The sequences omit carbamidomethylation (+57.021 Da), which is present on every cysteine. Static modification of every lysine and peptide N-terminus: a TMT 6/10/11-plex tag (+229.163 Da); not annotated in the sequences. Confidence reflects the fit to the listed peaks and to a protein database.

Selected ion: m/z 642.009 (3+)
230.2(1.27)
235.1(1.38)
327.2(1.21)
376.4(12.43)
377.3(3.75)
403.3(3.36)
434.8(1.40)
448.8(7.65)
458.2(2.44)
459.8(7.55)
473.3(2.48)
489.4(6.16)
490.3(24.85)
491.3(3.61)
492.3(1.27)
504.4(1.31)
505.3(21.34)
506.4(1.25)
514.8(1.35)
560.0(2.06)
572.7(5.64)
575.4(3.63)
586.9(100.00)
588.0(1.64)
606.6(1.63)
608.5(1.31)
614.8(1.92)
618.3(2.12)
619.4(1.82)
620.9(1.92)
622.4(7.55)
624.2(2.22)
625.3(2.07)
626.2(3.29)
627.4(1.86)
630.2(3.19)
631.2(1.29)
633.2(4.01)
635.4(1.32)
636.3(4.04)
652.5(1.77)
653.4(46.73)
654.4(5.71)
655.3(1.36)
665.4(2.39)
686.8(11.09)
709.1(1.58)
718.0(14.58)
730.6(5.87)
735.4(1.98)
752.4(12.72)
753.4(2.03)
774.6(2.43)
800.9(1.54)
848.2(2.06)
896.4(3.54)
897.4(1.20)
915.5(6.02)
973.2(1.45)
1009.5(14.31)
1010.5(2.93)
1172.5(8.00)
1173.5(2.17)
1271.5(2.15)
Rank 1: VYM[+15.9949]PCLYVYNK - very high
Modifications: oxidation on M3; Bonds covered: 6 of 10; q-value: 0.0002; Protein's organism: Homo sapiens
Marked peaks: y1 376.4, y1 M+1 377.3, b5^2+ 448.8, y5^2+ 458.2, y2-NH3 473.3, y2 490.3, y2 M+1 491.3, b6^2+ 505.3, b7^2+ 586.9, y3 653.4, y3 M+1 654.4, b9^2+ 718.0, y4 752.4, y4 M+1 753.4, b5 896.4, b5 M+1 897.4, y5 915.5, b6 1009.5, b6 M+1 1010.5, b7 1172.5, b7 M+1 1173.5, b8 1271.5

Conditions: Species: Homo sapiens. Conditions of this sample: run type: fraction series; strain: Jurkat; material: cells; health: T-cell acute lymphoblastic leukemia cell line; time: 4 hours; tmt channels: vehicle (DMSO) x3, ALV1 1 µM, ALV2 1 µM; fraction: 5. Digest: trypsin. Recorded with CID fragmentation (instrument: Orbitrap Fusion Lumos). Expect fragment mass errors of up to 0.5 m/z.